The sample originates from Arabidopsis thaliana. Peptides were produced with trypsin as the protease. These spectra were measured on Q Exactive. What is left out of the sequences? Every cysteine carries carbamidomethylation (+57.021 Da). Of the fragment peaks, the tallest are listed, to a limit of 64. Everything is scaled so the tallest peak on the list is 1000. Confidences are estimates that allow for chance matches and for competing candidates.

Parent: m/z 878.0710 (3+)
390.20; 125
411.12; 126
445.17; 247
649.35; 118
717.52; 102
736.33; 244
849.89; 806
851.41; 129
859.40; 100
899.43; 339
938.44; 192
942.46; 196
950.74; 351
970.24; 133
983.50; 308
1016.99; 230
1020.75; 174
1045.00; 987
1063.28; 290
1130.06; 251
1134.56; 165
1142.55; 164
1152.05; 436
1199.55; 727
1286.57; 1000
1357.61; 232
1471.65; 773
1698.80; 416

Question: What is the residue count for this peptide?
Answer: Residues: 26.

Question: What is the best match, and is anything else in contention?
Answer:
1. SNQDVGSFVGGINASGGFSSDMKQSR (99%)

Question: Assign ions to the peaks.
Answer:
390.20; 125 y3
411.12; 126 unassigned
445.17; 247 b4
649.35; 118 y5
717.52; 102 unassigned
736.33; 244 y14++
849.89; 806 y17++
851.41; 129 y7
859.40; 100 unassigned
899.43; 339 y18++
938.44; 192 y8
942.46; 196 unassigned
950.74; 351 unassigned
970.24; 133 unassigned
983.50; 308 unassigned
1016.99; 230 unassigned
1020.75; 174 unassigned
1045.00; 987 y21++
1063.28; 290 unassigned
1130.06; 251 unassigned
1134.56; 165 unassigned
1142.55; 164 unassigned
1152.05; 436 y23++
1199.55; 727 y11
1286.57; 1000 y12
1357.61; 232 y13
1471.65; 773 y14
1698.80; 416 y17

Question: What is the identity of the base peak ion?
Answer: m/z 1286.57 is due to y12, that is, the last 12 residues (SGGFSSDMKQSR), charge 1+.